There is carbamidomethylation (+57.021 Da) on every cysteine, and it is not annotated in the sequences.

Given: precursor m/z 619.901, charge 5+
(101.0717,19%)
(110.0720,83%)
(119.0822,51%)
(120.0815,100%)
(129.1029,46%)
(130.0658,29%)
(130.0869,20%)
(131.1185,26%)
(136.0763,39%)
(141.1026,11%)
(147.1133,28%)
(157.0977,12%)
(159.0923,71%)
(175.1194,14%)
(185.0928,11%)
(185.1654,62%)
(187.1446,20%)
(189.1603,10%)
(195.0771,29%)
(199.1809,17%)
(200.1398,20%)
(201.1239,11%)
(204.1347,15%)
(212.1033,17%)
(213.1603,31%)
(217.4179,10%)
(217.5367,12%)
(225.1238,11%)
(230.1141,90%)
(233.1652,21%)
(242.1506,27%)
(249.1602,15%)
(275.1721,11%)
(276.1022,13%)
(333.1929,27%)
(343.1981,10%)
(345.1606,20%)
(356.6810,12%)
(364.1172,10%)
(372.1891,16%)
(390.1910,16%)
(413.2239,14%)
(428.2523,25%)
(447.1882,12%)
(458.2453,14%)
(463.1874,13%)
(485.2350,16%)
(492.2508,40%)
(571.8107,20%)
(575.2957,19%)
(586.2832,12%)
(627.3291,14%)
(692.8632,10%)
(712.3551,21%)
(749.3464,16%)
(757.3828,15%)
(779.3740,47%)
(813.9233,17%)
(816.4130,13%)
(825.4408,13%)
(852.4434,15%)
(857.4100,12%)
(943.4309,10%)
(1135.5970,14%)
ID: LQM[Oxidation]QIGSHEHFNSWNQGFIIHHYAGK, 90%
PTMs: oxidation on M3
Chemical formula: C140H199N41O38S
Theoretical neutral mass: 3094.4620 Da
Explained intensity: 39%
Bonds covered: 9 of 25
Source protein: Unconventional myosin-Ie (MYO1E, Q12965)
Taxon: Homo sapiens
Precursor neutral mass: 3094.469 Da
Peak identities: 101.0717 is imm. Q; 110.0720 is imm. H; 120.0815 is imm. F; 129.1029 is y1-H2O; 130.0869 is y1-NH3; 136.0763 is imm. Y; 147.1133 is y1; 159.0923 is imm. W; 204.1347 is y2; 225.1238 is b2-NH3; 242.1506 is b2; 275.1721 is y3; 356.6810 is y6²⁺; 413.2239 is y7²⁺; 571.8107 is y10²⁺; 575.2957 is y5; 627.3291 is y11-NH3²⁺; 692.8632 is y12²⁺; 712.3551 is y6; 825.4408 is y7

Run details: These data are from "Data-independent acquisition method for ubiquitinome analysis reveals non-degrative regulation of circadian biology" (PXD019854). The sample is from Homo sapiens. Sample conditions: strain: U2OS; material: cells; treatment: MG132 (proteasome inhibitor); dose: 10 µM; time: 4 h; medium: DMEM with 10% fetal bovine serum; extract: diGly (K-ε-GG) antibody enrichment; fraction: pool P1. Enzyme used for proteolysis: trypsin. Spectra were recorded on Q Exactive using HCD fragmentation.